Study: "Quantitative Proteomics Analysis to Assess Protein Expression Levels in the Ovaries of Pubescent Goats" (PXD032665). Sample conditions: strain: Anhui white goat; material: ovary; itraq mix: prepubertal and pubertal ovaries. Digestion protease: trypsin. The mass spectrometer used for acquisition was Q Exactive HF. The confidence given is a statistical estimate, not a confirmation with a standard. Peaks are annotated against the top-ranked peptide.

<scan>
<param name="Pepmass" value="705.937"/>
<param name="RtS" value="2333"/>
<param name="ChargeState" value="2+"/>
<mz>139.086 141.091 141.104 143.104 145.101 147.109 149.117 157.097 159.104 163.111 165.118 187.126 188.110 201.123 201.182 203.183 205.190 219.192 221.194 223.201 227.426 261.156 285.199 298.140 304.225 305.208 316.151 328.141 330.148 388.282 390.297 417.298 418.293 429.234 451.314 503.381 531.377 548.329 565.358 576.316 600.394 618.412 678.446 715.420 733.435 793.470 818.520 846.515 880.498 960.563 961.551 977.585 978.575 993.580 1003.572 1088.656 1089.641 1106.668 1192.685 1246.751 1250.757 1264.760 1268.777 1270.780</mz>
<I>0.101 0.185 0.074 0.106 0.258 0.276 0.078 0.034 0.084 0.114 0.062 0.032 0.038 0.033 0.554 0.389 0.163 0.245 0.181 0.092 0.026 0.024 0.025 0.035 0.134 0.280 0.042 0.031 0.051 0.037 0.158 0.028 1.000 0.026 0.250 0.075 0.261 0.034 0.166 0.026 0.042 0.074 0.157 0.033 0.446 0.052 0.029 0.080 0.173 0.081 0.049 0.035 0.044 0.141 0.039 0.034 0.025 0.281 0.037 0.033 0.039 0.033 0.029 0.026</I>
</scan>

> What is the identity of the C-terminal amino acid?
Lysine (K)

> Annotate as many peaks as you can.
[(451.314, "y1 +K(itraq8)"), (565.358, "y2 +N"), (678.446, "y3 +I"), (793.470, "y4 +D"), (880.498, "y5 +S"), (993.580, "y6 +I"), (418.293, "b1 +(itraq8)-L"), (531.377, "b2 +I"), (618.412, "b3 +S"), (733.435, "b4 +D"), (846.515, "b5 +I"), (960.563, "b6 +N"), (548.329, "y2-NH3"), (600.394, "b3-H2O"), (715.420, "b4-H2O"), (390.297, "a1"), (503.381, "a2"), (818.520, "a5"), (201.123, "internal IS"), (298.140, "internal ISD-H2O"), (316.151, "internal ISD"), (429.234, "internal ISDI"), (305.208, "intact tag")]

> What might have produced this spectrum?
1) (itraq8)-LISDINK(itraq8): confident

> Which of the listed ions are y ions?
y1, y2, y3, y4, y5 and y6.

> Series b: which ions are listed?
b1, b2, b3, b4, b5 and b6.

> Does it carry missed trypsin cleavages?
The peptide contains none.

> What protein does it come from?
Spectrin beta chain (SPTBN2, A0A452G4F7), residues 398 to 404; number of other genes with the same peptide: 5.